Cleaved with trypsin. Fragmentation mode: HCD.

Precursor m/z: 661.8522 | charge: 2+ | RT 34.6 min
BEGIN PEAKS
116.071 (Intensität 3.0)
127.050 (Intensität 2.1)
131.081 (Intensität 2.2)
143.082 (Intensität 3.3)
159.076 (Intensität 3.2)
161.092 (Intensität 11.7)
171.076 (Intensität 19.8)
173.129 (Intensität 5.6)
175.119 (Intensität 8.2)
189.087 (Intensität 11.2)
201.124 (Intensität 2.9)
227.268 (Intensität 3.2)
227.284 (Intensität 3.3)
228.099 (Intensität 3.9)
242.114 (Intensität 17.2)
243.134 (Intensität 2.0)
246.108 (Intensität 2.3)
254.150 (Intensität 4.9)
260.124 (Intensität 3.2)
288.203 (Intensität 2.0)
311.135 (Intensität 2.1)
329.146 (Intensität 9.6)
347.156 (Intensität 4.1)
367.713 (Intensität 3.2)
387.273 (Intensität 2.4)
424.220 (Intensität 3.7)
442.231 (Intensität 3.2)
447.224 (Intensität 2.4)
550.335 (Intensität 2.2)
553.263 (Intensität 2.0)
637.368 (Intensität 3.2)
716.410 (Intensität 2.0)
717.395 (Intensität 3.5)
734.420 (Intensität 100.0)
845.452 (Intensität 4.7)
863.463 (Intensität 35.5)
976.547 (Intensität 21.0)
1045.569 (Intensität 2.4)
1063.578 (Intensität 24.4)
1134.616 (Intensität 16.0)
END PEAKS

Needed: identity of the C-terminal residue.
Residue: arginine (R).

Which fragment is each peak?
175.119 y1; 288.203 y2; 387.273 y3; 550.335 y4; 637.368 y5; 734.420 y6; 367.713 y6²⁺; 863.463 y7; 976.547 y8; 1063.578 y9; 1134.616 y10; 189.087 b2; 260.124 b3; 347.156 b4; 716.410 y6-H2O; 717.395 y6-NH3; 845.452 y7-H2O; 1045.569 y9-H2O; 171.076 b2-H2O; 242.114 b3-H2O; 329.146 b4-H2O; 442.231 b5-H2O; 161.092 a2; 131.081 internal-SA-CO; 159.076 internal-SA; 173.129 internal-SL-CO; 201.124 internal-SL; 228.099 internal-SAS-H2O; 243.134 internal-LE; 246.108 internal-SAS; 447.224 internal-PSYV

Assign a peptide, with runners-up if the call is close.
TSASLEPSYVLR 99%

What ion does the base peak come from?
The ion at m/z 734.420 is y6, corresponding to the last 6 residues (PSYVLR), charge 1+.

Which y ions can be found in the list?
y1, y2, y3, y4, y5, y6, y7, y8, y9 and y10.